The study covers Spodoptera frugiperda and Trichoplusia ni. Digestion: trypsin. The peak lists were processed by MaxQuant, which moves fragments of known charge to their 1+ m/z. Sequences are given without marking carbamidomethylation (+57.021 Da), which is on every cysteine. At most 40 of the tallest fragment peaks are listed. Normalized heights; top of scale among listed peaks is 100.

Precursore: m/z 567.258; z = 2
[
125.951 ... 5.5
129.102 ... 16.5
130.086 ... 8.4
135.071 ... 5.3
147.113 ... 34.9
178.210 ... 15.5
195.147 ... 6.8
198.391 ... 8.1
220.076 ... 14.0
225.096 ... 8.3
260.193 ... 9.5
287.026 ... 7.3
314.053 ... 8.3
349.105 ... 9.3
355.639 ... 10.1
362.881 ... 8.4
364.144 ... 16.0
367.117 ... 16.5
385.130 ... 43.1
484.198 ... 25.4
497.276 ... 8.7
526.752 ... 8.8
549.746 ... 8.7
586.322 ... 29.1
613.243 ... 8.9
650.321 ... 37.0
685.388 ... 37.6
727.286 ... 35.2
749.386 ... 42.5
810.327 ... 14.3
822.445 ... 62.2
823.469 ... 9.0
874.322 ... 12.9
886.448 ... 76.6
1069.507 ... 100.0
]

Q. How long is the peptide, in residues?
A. 9 residues.

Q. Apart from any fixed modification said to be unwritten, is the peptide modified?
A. Modified: yes (oxidation on M7).

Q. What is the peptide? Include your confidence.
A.
1. CSHVENM(ox)IK (99%)

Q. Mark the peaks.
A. y1-H2O = 129.102 | y1-NH3 = 130.086 | y1 = 147.113 | a2 = 220.076 | y2 = 260.193 | b6-NH3++ = 355.639 | b6++ = 364.144 | b3-H2O = 367.117 | b3 = 385.130 | b4 = 484.198 | y5-CH4SO = 586.322 | b5 = 613.243 | y5 = 650.321 | y6-CH4SO = 685.388 | b6 = 727.286 | y6 = 749.386 | b7-CH4SO = 810.327 | y7-CH4SO = 822.445 | b7 = 874.322 | y7 = 886.448

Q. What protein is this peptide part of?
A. Large ribosomal subunit protein uL6 (RpL9, Q963B7, Spodoptera frugiperda), residues 72 to 80 (not unique: other genes encoding it, 1).

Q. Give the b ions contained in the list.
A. b3, b4, b5, b6 and b7.